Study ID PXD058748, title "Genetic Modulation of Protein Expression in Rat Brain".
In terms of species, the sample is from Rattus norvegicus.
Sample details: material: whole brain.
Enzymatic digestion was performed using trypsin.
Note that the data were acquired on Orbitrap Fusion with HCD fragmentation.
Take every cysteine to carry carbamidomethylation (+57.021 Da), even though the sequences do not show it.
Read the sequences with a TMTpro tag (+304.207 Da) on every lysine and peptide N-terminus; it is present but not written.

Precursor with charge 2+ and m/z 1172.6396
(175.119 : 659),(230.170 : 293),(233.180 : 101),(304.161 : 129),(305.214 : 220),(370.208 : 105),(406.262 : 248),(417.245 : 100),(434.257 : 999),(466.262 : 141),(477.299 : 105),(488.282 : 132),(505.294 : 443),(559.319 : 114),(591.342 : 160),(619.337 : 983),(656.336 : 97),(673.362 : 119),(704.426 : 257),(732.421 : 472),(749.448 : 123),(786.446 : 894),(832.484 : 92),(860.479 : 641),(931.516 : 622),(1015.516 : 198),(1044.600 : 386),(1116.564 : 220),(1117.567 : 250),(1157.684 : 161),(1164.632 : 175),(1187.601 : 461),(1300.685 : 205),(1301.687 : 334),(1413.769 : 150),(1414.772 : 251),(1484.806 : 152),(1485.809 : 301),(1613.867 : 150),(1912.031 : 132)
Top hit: EANLQALIATGGDINAAIER - secure
Modified residues: only the fixed ones
Molecular formula: C94[13C]7H171N27[15N]2O34
Calculated mass: 2343.2719 Da
Cleavages seen: 17 of 19
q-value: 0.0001
Peak annotations:
175.119: y1
304.161: y2
305.214: cleaved tag
370.208: int. INAA
406.262: a1
417.245: y3
434.257: b1
477.299: a2
488.282: y4
505.294: b2
559.319: y5
591.342: a3
619.337: b3
656.336: y6-NH3
673.362: y6
704.426: a4
732.421: b4
786.446: y7
832.484: a5
860.479: b5
931.516: b6
1015.516: y10
1044.600: b7
1116.564: y11
1117.567: y11+i
1157.684: b8
1187.601: y12
1300.685: y13
1413.769: y14
1414.772: y14+i
1484.806: y15